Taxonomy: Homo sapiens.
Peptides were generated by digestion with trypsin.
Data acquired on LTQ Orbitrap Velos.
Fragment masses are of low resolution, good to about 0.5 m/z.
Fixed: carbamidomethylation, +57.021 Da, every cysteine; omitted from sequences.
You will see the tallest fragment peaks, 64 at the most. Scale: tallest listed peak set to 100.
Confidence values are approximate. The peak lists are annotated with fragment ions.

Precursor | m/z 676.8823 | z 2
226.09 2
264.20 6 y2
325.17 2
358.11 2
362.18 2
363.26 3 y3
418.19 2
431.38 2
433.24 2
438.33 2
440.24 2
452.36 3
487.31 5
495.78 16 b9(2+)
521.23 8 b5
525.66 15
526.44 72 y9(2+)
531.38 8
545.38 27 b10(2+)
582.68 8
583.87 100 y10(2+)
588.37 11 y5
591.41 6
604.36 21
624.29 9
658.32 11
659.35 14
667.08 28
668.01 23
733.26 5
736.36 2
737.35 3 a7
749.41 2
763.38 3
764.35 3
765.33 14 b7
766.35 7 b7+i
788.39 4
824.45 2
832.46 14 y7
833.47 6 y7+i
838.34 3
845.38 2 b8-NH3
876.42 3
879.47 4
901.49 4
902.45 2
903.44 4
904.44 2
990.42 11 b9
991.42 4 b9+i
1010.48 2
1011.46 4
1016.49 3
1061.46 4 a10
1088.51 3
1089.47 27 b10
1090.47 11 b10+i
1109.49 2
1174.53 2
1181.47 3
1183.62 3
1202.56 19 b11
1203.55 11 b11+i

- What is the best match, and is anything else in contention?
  {"ADDGR(+6.02)PFPQVIK(+4.03)": "99%"}

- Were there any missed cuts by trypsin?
  None were missed.

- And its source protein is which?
  Fructose-bisphosphate aldolase A (ALDOA, P04075), residues 88 to 99.

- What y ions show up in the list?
  y2, y3, y5, y7, y9 and y10.

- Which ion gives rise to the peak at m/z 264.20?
  Assignment for m/z 264.20: y2, i.e. the last 2 residues (IK), charge 1+.